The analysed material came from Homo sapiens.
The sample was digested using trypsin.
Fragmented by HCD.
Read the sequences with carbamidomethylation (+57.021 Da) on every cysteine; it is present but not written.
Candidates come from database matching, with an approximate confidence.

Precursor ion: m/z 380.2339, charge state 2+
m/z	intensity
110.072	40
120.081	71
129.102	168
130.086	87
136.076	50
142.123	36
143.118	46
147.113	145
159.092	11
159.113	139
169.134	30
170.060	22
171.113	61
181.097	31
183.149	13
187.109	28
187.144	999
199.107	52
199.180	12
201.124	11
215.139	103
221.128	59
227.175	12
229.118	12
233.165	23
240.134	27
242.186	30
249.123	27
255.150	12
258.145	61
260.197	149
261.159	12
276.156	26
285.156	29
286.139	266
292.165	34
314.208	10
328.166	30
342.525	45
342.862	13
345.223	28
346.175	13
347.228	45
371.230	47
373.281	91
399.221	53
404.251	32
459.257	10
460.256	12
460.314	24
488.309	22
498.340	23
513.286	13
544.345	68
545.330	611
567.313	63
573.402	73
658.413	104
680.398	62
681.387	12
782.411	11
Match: TLGN[+0.9840]ILK
Posterior probability: 0.80
Runners-up: TLGN[+0.9840]IIK, 0.15
I/L variants: identical fragment masses.
Assigned peaks (first sequence): 147.113 is y1; 260.197 is y2; 373.281 is y3; 488.309 is y4; 545.330 is y5; 658.413 is y6; 215.139 is b2; 129.102 is y1-H2O; 130.086 is y1-NH3; 242.186 is y2-H2O; 187.144 is a2; 371.230 is parent-H2O^2; 143.118 is int LG-CO; 171.113 is int LG; 199.180 is int IL-CO; 201.124 is int N[+0.9840]I-CO; 227.175 is int IL; 229.118 is int N[+0.9840]I; 286.139 is int LGN[+0.9840]; 399.221 is int LGN[+0.9840]I